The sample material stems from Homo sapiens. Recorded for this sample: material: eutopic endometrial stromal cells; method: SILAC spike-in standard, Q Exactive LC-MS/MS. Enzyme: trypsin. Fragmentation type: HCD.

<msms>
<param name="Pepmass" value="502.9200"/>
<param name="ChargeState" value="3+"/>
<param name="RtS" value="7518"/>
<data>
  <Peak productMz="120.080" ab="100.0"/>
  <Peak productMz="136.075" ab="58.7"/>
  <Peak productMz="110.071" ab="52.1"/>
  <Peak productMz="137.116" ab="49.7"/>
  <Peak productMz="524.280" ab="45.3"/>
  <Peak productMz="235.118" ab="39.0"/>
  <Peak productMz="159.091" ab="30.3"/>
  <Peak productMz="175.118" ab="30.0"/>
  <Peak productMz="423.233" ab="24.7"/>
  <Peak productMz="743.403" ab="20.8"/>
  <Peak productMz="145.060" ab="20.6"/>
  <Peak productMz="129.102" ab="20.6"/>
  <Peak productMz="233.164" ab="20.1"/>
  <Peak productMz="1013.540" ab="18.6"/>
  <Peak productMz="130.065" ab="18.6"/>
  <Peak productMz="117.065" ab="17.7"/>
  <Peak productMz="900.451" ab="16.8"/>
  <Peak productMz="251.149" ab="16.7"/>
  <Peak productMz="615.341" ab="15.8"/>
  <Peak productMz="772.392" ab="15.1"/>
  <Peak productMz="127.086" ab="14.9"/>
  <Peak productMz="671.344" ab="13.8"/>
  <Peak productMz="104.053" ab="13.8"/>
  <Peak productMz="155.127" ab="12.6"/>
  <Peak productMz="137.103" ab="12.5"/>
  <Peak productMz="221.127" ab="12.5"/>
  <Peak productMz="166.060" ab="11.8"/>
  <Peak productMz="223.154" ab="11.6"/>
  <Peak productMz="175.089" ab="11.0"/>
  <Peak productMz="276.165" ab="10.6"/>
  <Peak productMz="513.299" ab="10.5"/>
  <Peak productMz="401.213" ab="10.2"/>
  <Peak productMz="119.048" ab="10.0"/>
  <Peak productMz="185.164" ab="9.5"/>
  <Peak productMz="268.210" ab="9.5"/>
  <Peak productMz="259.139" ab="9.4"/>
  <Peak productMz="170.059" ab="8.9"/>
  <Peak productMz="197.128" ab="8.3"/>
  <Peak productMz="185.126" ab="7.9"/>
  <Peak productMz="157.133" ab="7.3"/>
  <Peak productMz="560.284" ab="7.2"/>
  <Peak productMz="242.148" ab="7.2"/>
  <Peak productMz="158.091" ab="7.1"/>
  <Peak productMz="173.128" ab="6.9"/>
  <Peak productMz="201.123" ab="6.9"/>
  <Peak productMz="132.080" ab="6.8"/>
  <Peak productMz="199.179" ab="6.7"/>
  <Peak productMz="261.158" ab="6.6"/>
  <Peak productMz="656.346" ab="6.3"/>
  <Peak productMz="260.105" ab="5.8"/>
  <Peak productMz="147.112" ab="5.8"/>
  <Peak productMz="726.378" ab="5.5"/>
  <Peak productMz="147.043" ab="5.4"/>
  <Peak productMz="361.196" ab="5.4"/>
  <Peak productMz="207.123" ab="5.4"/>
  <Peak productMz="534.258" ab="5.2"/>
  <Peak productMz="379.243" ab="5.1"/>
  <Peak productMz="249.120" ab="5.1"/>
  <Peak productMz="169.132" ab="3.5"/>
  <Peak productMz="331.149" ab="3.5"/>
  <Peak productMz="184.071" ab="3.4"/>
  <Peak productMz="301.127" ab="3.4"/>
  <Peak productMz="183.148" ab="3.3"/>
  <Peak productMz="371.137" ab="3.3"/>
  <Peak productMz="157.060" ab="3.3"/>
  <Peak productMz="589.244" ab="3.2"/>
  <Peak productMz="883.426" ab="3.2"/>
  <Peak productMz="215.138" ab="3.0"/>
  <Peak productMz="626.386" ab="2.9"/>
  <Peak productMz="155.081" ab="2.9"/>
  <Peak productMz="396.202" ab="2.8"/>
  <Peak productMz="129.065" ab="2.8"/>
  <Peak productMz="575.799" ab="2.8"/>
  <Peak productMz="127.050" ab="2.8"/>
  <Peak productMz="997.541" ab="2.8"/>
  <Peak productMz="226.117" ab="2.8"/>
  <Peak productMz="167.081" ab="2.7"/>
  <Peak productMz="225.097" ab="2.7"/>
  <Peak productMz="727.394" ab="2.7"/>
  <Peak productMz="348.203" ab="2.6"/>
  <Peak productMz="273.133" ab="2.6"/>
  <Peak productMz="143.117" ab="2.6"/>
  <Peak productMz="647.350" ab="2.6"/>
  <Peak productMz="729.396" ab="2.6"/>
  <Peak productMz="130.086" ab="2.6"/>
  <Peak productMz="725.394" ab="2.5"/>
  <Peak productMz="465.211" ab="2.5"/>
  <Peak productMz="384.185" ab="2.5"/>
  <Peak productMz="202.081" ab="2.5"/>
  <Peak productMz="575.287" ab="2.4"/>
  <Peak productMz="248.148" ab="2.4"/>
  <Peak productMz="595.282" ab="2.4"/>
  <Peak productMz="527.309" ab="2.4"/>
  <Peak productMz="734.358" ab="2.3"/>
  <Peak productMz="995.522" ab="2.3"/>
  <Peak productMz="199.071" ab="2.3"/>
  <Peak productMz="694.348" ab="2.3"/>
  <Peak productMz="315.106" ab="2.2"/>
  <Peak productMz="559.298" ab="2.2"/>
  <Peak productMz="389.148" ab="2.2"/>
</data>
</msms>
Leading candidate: GSNPHLQTFTFTR at M+1 - 0.90
PTMs: none
Elemental formula: C67H100N20O20
Monoisotopic mass: 1504.7423 Da
Share of listed intensity explained: 37%
Backbone bonds with an ion: 10 of 12
Source protein: Extended synaptotagmin-1 (ESYT1, Q9BSJ8)
Location: 171-183
Protein's organism: Homo sapiens
Residues the ladder does not order: G1-S2, N3-P4
Annotated peaks:
- 175.118: y1
- 276.165: y2
- 423.233: y3
- 524.280: y4
- 671.344: y5
- 772.392: y6
- 900.451: y7
- 1013.540: y8
- 575.799: y9++
- 145.060: b2
- 734.358: b7
- 158.091: y1-NH3
- 259.139: y2-NH3
- 883.426: y7-NH3
- 995.522: y8-H2O
- 127.050: b2-H2O
- 117.065: a2
- 348.203: int PHL
- 110.071: immonium H
- 120.080: immonium F